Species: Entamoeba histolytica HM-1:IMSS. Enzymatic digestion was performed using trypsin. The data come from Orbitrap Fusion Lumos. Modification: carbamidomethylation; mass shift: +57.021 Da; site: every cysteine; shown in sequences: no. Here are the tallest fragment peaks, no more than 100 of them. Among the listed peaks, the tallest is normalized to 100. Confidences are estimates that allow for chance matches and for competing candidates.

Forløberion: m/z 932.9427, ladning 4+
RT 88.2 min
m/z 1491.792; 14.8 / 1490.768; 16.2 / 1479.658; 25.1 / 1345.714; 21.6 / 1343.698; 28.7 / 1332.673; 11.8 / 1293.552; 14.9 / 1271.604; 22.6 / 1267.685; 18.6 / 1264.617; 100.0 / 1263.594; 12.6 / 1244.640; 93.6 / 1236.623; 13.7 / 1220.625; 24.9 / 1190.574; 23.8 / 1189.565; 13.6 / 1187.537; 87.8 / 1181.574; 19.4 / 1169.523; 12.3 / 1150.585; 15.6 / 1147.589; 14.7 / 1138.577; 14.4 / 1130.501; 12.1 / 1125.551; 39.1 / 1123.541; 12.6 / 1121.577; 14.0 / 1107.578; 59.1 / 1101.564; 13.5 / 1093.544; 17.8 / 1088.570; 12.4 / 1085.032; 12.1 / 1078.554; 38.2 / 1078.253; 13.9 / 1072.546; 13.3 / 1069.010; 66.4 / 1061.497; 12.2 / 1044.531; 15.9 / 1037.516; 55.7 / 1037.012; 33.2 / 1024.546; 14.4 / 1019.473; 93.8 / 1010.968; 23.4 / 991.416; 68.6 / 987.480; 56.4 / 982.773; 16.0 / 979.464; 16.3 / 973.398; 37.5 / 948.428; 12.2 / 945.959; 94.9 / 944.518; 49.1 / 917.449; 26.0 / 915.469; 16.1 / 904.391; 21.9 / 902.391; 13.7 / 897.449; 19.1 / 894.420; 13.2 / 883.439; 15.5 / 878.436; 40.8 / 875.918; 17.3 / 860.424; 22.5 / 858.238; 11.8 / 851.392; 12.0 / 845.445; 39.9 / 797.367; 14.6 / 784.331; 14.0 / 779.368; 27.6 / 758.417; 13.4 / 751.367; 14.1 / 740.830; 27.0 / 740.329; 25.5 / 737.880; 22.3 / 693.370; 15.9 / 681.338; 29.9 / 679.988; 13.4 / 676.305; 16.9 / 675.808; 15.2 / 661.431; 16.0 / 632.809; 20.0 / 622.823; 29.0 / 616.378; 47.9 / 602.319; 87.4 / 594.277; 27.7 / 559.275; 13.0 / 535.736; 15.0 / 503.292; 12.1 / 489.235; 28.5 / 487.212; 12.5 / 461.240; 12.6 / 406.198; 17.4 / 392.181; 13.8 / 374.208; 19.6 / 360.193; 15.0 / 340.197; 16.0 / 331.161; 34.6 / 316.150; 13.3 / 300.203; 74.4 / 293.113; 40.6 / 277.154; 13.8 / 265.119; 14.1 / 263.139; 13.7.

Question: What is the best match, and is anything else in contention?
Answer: SVEDKDETSPVYELVM(ox)GNNDFVHYVNDIINTR
Chance of being right: 0.99
Competing matches: -

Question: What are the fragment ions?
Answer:
* 263.139 = int(VY)
* 265.119 = int(YE-28)
* 293.113 = int(YE)
* 316.150 = b3
* 360.193 = int(PVY)
* 392.181 = int(VYE)
* 406.198 = int(YEL)
* 487.212 = b9-18^2
* 489.235 = int(PVYE)
* 503.292 = y4
* 535.736 = b10-18^2
* 559.275 = b5
* 594.277 = b11^2
* 602.319 = int(PVYEL)
* 616.378 = y5
* 622.823 = y10^2
* 675.808 = b12^2
* 676.305 = b12^2 M+1
* 679.988 = y17^3
* 740.329 = b13^2
* 740.830 = b13^2 M+1
* 845.445 = y7
* 860.424 = y14^2
* 904.391 = b8
* 917.449 = y15^2
* 944.518 = y8
* 945.959 = y16^2
* 948.428 = b17^2
* 973.398 = b9-18
* 987.480 = y17-64^2
* 991.416 = b9
* 1010.968 = y17-17^2
* 1019.473 = y17^2
* 1037.012 = y18-64^2
* 1037.516 = y18-64^2 M+1
* 1069.010 = y18^2
* 1107.578 = y9
* 1125.551 = y19^2
* 1169.523 = b11-18
* 1187.537 = b11
* 1244.640 = y10
* 1271.604 = y21^2
* 1343.698 = y11
* 1479.658 = b13
* 1490.768 = y12

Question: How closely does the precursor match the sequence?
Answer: Compared with the calculated m/z (932.9401), the error amounts to +2.8 ppm.

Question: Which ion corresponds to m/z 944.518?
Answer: That peak, m/z 944.518, is y8: the last 8 residues (VNDIINTR), charge 1+.

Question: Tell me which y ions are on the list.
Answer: y4, y5, y7, y8, y9, y10, y11, y12, y14, y15, y16, y17, y18, y19 and y21.

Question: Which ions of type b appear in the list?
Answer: b3, b5, b8, b9, b11, b12, b13 and b17.